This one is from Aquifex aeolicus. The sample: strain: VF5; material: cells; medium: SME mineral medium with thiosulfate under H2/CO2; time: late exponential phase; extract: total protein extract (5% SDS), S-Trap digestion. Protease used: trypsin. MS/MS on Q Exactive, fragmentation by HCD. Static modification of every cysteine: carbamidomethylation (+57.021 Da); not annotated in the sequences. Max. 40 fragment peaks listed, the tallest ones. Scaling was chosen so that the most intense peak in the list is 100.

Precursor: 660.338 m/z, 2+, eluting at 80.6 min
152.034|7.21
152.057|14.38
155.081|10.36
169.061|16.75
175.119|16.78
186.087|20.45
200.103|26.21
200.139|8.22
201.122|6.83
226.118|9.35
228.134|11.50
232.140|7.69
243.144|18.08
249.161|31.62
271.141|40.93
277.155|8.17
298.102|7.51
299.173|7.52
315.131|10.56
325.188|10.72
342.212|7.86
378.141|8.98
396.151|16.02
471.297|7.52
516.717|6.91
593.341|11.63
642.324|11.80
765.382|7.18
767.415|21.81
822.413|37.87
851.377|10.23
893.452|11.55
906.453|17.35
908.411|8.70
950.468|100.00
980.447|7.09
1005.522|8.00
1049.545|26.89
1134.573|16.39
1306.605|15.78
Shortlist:
1) AGAAVGAGGDTIFGR: 0.99
Mods: none
Monoisotopic mass: 1318.6630 Da
Share of listed intensity explained: 52%
Backbone bonds with an ion: 8 of 14
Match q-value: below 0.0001
Protein match: Mechanosensitive ion channel (aq_1013, O67128)
Position in protein: 269-283
Organism: Aquifex aeolicus
Neutral mass: 1318.661 Da
Order not shown by the fragments: A1-A3, G8-D10, T11-F13
Peak assignments:
175.119: y1+
232.140: y2+
593.341: y5+
822.413: y8+
893.452: y9+
950.468: y10+
1049.545: y11+
200.103: b3+
271.141: b4+
243.144: a4+
186.087: internal-GAG
228.134: internal-AVG
299.173: internal-GAAV